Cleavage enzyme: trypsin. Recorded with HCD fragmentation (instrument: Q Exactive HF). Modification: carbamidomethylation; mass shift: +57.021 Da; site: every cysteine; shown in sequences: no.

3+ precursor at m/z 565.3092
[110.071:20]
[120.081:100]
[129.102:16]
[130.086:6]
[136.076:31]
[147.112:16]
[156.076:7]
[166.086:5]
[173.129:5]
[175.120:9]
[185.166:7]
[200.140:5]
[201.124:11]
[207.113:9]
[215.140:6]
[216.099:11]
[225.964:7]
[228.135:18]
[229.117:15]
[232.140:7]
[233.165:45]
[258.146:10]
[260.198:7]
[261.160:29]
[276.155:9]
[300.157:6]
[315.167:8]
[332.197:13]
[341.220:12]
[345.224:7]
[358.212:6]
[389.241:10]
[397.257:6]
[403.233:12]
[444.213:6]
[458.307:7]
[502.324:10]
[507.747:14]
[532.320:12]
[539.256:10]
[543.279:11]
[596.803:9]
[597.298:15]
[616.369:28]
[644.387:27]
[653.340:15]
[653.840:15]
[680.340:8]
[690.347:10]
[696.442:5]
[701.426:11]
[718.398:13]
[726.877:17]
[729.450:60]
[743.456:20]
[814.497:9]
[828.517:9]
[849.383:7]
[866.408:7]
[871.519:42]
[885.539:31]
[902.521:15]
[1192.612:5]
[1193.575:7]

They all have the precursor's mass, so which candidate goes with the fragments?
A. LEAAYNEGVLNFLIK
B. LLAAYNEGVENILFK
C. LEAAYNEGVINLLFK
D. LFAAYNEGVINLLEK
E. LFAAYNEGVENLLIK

D. How many b and y ions match? 2 for A, 2 for B, 1 for C, 14 for D and 10 for E.

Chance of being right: 99%
Peak identities:
y1 147.112
y2 276.155
y3 389.241
y4 502.324
y5 616.369
y6 729.450
y7 828.517
y8 885.539
b2 261.160
b3 332.197
b4 403.233
b6 680.340
b8 866.408
b11 1192.612
y1-H2O 129.102
y1-NH3 130.086
y2-H2O 258.146
b8-NH3 849.383
a2 233.165
IN-CO internal 200.140
IN internal 228.135
INL internal 341.220
imm(F) 120.081
imm(Y) 136.076
Likely co-fragmented peptide: SQVEVFIFLEDDHSLVHLK, charge 4, m/z 564.55; its peaks: b2 216.099, y2 260.198, b3 315.167, y3 397.257, b4 444.213, b5 543.279, b6 690.347, y6 696.442